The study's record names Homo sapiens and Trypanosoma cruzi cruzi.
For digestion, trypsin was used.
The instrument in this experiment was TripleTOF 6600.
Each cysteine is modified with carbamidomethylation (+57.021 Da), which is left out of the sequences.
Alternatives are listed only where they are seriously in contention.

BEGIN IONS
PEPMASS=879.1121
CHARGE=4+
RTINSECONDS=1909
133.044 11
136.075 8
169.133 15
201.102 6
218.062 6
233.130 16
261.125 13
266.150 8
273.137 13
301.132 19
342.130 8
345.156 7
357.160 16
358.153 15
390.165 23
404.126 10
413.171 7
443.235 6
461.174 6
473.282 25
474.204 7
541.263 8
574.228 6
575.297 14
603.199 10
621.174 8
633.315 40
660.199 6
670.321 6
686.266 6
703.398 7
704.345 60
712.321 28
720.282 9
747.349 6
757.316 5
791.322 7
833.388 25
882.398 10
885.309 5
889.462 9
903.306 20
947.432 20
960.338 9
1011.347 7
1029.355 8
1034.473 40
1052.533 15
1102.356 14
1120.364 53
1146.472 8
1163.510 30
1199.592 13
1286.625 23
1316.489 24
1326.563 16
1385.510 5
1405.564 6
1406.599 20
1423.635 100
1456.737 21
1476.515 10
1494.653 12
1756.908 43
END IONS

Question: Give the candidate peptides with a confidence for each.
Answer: GCGEGCGPQGCPVCLAEETAPYESNEACGQLR
Match probability: 99%

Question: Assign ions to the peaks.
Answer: 1423.635 = y12, 704.345 = y6, 1120.364 = b11, 633.315 = y5, 1034.473 = y9, 1163.510 = y10, 712.321 = y12(2+), 473.282 = y4, 833.388 = y7, 1316.489 = b13, 390.165 = int. PYE, 947.432 = y8, 903.306 = b9, 1406.599 = y12-NH3, 1326.563 = y11, 357.160 = int. CPV, 233.130 = int. PY-CO, 1102.356 = b11-H2O, 261.125 = int. PY, 1494.653 = y13, 133.044 = imm(C(cam)), 404.126 = b4, 1476.515 = b14, 960.338 = b10, 720.282 = int. PYESNE, 1146.472 = y10-NH3, 621.174 = b6, 136.075 = imm(Y), 474.204 = int. CLAE, 218.062 = b2, 660.199 = b7-H2O, 670.321 = int. PVCLAE, 885.309 = b9-H2O

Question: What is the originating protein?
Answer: IgGFc-binding protein (FCGBP, Q9Y6R7, Homo sapiens), residues 5023 to 5054.

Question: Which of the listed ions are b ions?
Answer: b2, b4, b6, b9, b10, b11, b13 and b14.

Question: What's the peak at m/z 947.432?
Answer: The signal at m/z 947.432 is annotated y8: the last 8 residues (NEACGQLR), charge 1+.